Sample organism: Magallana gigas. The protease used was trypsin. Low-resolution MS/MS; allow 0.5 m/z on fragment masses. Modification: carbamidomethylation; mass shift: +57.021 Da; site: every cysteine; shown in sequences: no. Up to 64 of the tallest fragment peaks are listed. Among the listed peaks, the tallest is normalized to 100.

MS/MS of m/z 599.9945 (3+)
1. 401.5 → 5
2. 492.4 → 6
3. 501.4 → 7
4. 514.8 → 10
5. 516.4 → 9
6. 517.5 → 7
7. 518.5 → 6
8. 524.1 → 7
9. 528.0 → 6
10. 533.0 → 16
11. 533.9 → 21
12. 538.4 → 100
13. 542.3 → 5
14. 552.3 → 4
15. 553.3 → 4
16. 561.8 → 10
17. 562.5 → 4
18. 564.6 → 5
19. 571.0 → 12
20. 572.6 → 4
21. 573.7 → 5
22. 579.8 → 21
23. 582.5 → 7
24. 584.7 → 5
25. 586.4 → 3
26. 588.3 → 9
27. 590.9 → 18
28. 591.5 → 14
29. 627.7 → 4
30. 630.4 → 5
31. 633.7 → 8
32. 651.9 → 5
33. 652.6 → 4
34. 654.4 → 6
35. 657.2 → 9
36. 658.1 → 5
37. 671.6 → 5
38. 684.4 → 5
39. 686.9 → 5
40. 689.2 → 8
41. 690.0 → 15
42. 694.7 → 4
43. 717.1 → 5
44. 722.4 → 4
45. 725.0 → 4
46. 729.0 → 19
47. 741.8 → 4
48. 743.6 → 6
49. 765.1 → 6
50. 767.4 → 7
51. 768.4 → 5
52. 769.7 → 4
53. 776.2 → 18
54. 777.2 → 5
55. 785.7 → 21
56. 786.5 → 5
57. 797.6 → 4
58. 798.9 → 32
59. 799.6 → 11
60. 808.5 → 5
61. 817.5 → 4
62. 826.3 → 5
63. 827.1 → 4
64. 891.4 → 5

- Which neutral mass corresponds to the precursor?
  The calculation (m/z − 1.00728) × 3 returns 1796.962 Da.

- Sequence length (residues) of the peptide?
  The peptide has 15 residues.

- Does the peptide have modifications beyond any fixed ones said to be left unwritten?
  No reportable modification.

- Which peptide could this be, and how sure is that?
  #1 DLLDKVLPHLYNETK (confident)

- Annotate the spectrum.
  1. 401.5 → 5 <?>
2. 492.4 → 6 <?>
3. 501.4 → 7 <?>
4. 514.8 → 10 <?>
5. 516.4 → 9 <b9 2+>
6. 517.5 → 7 <?>
7. 518.5 → 6 <?>
8. 524.1 → 7 <?>
9. 528.0 → 6 <?>
10. 533.0 → 16 <?>
11. 533.9 → 21 <?>
12. 538.4 → 100 <?>
13. 542.3 → 5 <?>
14. 552.3 → 4 <?>
15. 553.3 → 4 <?>
16. 561.8 → 10 <y14 3+>
17. 562.5 → 4 <?>
18. 564.6 → 5 <?>
19. 571.0 → 12 <?>
20. 572.6 → 4 <?>
21. 573.7 → 5 <?>
22. 579.8 → 21 <?>
23. 582.5 → 7 <?>
24. 584.7 → 5 <?>
25. 586.4 → 3 <?>
26. 588.3 → 9 <?>
27. 590.9 → 18 <?>
28. 591.5 → 14 <?>
29. 627.7 → 4 <?>
30. 630.4 → 5 <?>
31. 633.7 → 8 <?>
32. 651.9 → 5 <?>
33. 652.6 → 4 <?>
34. 654.4 → 6 <?>
35. 657.2 → 9 <?>
36. 658.1 → 5 <?>
37. 671.6 → 5 <?>
38. 684.4 → 5 <b6>
39. 686.9 → 5 <?>
40. 689.2 → 8 <?>
41. 690.0 → 15 <?>
42. 694.7 → 4 <?>
43. 717.1 → 5 <?>
44. 722.4 → 4 <?>
45. 725.0 → 4 <?>
46. 729.0 → 19 <y12 2+>
47. 741.8 → 4 <?>
48. 743.6 → 6 <?>
49. 765.1 → 6 <?>
50. 767.4 → 7 <y6>
51. 768.4 → 5 <?>
52. 769.7 → 4 <?>
53. 776.2 → 18 <b13 2+>
54. 777.2 → 5 <?>
55. 785.7 → 21 <y13 2+>
56. 786.5 → 5 <?>
57. 797.6 → 4 <b7>
58. 798.9 → 32 <?>
59. 799.6 → 11 <?>
60. 808.5 → 5 <?>
61. 817.5 → 4 <?>
62. 826.3 → 5 <?>
63. 827.1 → 4 <?>
64. 891.4 → 5 <?>

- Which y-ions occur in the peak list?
  y6, y12, y13 and y14.

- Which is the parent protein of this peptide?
  Cullin-associated NEDD8-dissociated protein 1 (CGI_10008933, K1PK85), residues 1046 to 1060; the same sequence is also encoded elsewhere (other genes: 2).

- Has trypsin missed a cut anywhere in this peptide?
  1 in total, after K5.

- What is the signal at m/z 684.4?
  Peak m/z 684.4 -> b6: the first 6 residues (DLLDKV), charge 1+.